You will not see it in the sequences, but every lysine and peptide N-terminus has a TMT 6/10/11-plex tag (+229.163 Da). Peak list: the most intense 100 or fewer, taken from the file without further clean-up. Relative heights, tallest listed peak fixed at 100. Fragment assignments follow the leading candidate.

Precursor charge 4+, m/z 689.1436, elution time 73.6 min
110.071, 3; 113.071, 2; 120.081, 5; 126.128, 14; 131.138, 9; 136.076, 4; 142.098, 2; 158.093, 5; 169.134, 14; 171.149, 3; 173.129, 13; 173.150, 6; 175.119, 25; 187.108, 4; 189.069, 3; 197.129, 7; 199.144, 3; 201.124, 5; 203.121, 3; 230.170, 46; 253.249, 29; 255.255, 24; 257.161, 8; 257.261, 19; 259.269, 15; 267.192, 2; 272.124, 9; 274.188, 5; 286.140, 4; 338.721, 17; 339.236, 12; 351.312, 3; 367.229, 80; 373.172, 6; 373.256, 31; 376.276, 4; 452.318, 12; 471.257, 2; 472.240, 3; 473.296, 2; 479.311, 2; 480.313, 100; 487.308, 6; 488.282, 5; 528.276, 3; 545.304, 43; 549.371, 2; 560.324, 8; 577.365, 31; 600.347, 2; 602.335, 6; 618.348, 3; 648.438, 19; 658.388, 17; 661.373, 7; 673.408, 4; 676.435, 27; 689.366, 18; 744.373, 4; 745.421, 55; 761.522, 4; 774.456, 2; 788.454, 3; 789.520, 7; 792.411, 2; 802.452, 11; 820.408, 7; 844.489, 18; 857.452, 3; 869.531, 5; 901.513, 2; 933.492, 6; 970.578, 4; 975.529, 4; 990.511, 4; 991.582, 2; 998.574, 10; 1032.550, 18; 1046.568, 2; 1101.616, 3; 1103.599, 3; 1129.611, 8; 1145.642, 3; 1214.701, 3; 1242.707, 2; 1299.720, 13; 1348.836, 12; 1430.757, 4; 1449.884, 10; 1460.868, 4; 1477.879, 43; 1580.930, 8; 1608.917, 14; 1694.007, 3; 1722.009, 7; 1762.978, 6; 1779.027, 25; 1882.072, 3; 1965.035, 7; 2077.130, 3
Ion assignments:
mz,ion
175.119,y1 +R
274.188,y2 +V
373.256,y3 +V
488.282,y4 +D
545.304,y5 +G
658.388,y6 +I
745.421,y7 +S
844.489,y8 +V
975.529,y9 +M
1032.550,y10 +G
1145.642,y11 +L
1762.978,y14 +KEM
1965.035,y16 +SD
367.229,b1 +H
480.313,b2 +I
577.365,b3 +P
676.435,b4 +V
338.721,b4 2+
789.520,b5 +I
991.582,b7 +SD
1348.836,b8 +K
1477.879,b9 +E
1608.917,b10 +M
1722.009,b11 +L
1779.027,b12 +G
158.093,y1-NH3
257.161,y2-NH3
471.257,y4-NH3
528.276,y5-NH3
339.236,a1
452.318,a2
549.371,a3
648.438,a4
761.522,a5
1449.884,a9
1580.930,a10
1694.007,a11
169.134,int(PV-CO)
171.149,int(VV-CO)
173.129,int(IS-CO)
187.108,int(VS)
189.069,int(GM)
197.129,int(PV)
199.144,int(VV)
201.124,int(IS)
272.124,int(GDV)
286.140,int(IGD)
373.172,int(SIGD)
473.296,int(DK)
487.308,int(KE)
560.324,int(SDK)
602.335,int(DKE)
618.348,int(KEM)
673.408,int(ISDK)
689.366,int(SDKE)
869.531,int(PVISDK)
110.071,H immonium
230.170,whole tag
126.128,tag reporter
131.138,tag reporter
Match: HIPVISDKEMLGMVSIGDVVR (prob. 0.99)
Mods: only the fixed ones
Intensity explained: 79%
Cleavages seen: 19 of 20
Taxon: Pisum sativum
Neutral mass: 2752.545 Da
Order not shown by the fragments: S6-D7

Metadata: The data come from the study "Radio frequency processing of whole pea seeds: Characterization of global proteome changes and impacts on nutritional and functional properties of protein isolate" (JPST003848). Source species: Lathyrus oleraceus subsp. oleraceus. Yellow pea seeds were treated with radio frequency processing and the protein isolate was analysed by TMT-labelled global proteomics. Runs are fractions of two TMT plexes; the mixed conditions are labelled within each run. Conditions of this sample: material: seed protein isolate. Peptides were generated by digestion with trypsin. The instrument in this experiment was Q Exactive.